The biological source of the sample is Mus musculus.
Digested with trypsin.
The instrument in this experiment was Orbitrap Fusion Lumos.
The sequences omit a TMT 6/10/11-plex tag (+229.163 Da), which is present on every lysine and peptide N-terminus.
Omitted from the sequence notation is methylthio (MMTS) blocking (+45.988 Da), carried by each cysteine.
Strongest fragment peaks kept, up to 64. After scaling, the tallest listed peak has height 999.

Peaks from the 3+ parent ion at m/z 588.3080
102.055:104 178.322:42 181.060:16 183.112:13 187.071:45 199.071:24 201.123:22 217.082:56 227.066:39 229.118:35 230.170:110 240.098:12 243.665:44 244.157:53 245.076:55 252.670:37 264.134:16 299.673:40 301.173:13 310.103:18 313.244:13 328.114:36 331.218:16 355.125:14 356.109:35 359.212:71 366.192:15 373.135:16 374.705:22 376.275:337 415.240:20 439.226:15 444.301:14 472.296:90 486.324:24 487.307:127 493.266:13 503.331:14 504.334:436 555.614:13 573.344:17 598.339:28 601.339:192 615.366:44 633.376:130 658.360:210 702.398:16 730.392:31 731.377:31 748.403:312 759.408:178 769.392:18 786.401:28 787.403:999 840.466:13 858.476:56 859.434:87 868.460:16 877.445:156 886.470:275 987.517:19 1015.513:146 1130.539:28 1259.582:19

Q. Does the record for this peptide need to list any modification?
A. Yes. Modification entry: formylation on S8.

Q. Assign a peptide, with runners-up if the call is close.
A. ELEGEVES[Formyl]EQK (high)

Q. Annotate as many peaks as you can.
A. 102.06 immonium E, 187.07 internal EG, 201.12 internal EV-28, 217.08 internal ES[Formyl]-28, 227.07 internal ES[Formyl]-18, 229.12 internal EV, 230.17 whole tag, 244.16 y2-17^2, 245.08 internal ES[Formyl], 252.67 y2^2, 331.22 a1, 355.13 internal S[Formyl]EQ-18, 359.21 b1, 366.19 y4-17^2, 373.14 internal S[Formyl]EQ, 374.71 y4^2, 376.28 y1, 439.23 y5^2, 444.30 a2, 472.30 b2, 486.32 y2-18, 487.31 y2-17, 504.33 y2, 573.34 a3, 601.34 b3, 615.37 y3-18, 633.38 y3, 658.36 b4, 730.39 y4-18, 731.38 y4-17, 748.40 y4, 759.41 a5, 769.39 b5-18, 787.40 b5, 858.48 a6, 859.43 y5-18, 868.46 b6-18, 877.45 y5, 886.47 b6, 987.52 a7, 1015.51 b7, 1130.54 b8, 1259.58 b9

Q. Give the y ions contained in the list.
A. y1, y2, y3, y4 and y5.